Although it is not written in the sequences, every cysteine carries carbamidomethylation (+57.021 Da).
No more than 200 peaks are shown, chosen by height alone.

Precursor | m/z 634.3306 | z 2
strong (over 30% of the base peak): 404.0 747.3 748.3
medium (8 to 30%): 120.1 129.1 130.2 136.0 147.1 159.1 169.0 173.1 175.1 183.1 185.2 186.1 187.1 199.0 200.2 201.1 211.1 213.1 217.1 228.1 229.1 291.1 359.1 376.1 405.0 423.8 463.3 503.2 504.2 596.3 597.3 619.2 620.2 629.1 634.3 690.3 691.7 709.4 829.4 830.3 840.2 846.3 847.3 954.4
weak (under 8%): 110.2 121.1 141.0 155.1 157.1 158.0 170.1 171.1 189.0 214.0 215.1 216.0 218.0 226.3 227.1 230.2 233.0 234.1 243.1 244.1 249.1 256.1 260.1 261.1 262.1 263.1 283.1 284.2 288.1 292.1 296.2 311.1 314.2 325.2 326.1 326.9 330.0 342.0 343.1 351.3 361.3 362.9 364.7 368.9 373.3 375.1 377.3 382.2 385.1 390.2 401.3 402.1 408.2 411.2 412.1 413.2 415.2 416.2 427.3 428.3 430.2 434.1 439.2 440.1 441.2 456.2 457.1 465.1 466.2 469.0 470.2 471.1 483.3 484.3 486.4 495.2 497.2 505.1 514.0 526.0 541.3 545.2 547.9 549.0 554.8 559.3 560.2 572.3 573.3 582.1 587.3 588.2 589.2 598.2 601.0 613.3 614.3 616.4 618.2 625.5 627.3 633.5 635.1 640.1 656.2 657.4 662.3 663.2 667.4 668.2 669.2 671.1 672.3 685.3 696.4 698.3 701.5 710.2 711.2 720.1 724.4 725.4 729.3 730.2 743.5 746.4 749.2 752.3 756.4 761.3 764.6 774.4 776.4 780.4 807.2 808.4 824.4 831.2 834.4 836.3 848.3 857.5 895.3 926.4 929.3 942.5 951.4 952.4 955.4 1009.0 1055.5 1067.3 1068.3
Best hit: LSLNMIGMFNK (90%)
PTMs: none | Intensity explained: 15% | Cleavages seen: 9 of 10 | Precursor neutral mass: 1266.647 Da | Residues whose order the peaks leave open: L1-S2
Peak annotations: {"120.1": "F immonium", "596.3": "y5", "183.1": "b2-H2O", "201.1": "b2", "129.1": "y1-H2O", "954.4": "y8", "173.1": "a2", "709.4": "y6", "840.2": "y7", "147.1": "y1", "428.3": "b4", "408.2": "y3", "261.1": "y2", "955.4": "y8 iso1", "710.2": "y6 iso1", "296.2": "b3-H2O", "729.3": "b7", "672.3": "b6", "411.2": "b4-NH3", "559.3": "b5", "314.2": "b3"}

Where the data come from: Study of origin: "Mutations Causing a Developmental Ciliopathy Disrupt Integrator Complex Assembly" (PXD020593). The study's record names Drosophila melanogaster and Homo sapiens. Protein cleavage by trypsin. The instrument in this experiment was Orbitrap Fusion. Fragment tolerance: 0.5 m/z.